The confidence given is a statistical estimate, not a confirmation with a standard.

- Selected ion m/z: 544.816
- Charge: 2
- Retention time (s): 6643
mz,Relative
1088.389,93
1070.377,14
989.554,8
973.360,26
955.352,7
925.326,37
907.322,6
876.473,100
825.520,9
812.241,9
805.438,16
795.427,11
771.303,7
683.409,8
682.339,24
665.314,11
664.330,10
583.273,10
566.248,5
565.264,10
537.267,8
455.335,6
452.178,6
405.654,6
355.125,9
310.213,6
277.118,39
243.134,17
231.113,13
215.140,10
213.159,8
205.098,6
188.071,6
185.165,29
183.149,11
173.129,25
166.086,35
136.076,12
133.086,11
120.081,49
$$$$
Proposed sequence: VLALRPWSF
ID confidence: 99%
PTMs: none; Monoisotopic mass: 1087.6179 Da; Share of listed intensity explained: 33%; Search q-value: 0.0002; Order not shown by the fragments: L4-S8
Peak labels:
- Imm-F, 120.081
- y1, 166.086
- a2, 185.165
- b2, 213.159
- y6, 805.438
- y7, 876.473
- y8, 989.554

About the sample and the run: Sample species: Homo sapiens. The sample: material: primary tumor tissue (colon); clinical group: colorectal signet ring cell carcinoma; extract: HLA class I peptides (W6/32 immunoprecipitation). No protease digestion was performed before the peptides were measured. MS instrument: Orbitrap Ascend.